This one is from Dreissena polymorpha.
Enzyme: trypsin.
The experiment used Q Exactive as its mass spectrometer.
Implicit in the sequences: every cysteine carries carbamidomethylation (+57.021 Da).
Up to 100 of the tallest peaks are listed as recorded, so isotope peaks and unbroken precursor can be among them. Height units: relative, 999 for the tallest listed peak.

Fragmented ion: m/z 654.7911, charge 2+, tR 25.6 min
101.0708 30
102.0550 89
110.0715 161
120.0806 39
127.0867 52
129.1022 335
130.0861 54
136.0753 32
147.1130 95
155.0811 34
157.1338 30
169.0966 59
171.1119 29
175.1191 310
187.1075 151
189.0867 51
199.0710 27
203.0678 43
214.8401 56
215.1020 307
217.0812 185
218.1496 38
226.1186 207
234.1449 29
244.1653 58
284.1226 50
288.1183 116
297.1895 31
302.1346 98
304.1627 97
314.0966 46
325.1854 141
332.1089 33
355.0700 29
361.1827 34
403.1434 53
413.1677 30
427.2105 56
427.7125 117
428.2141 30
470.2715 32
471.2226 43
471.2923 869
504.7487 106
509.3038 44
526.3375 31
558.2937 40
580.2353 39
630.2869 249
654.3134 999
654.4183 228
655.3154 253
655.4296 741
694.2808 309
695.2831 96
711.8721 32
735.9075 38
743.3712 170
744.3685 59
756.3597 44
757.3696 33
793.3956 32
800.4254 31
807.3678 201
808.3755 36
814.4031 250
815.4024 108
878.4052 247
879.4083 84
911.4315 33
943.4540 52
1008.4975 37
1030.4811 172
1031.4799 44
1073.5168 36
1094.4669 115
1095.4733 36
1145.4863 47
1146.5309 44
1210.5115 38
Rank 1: VDSEAINM[+15.9949]EER
Certainty: 99%
Other candidates: none
Chemical formula: C51H85N15O23S; Calculated monoisotopic mass: 1307.5663 Da; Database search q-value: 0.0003; From protein: Cation-transporting P-type ATPase N-terminal domain-containing protein (DPMN_121501, A0A9D4JTL6); Residues: 449-459; Organism: Dreissena polymorpha
Peak labels: 175.12 y1, 304.16 y2, 580.24 y4, 694.28 y5, 807.37 y6, 878.41 y7, 1094.47 y9, 215.10 b2, 302.13 b3, 630.29 y5-CH4SO, 743.37 y6-CH4SO, 814.40 y7-CH4SO, 943.45 y8-CH4SO, 1030.48 y9-CH4SO, 284.12 b3-H2O, 413.17 b4-H2O, 187.11 a2, 288.12 int(SEA), 314.10 int(DSE-H2O), 332.11 int(DSE), 403.14 int(DSEA), 428.21 int(EAIN), 102.06 imm(E), 695.28 y5 13C, 744.37 y6-CH4SO 13C, 808.38 y6 13C, 815.40 y7-CH4SO 13C, 879.41 y7 13C, 1031.48 y9-CH4SO 13C, 1095.47 y9 13C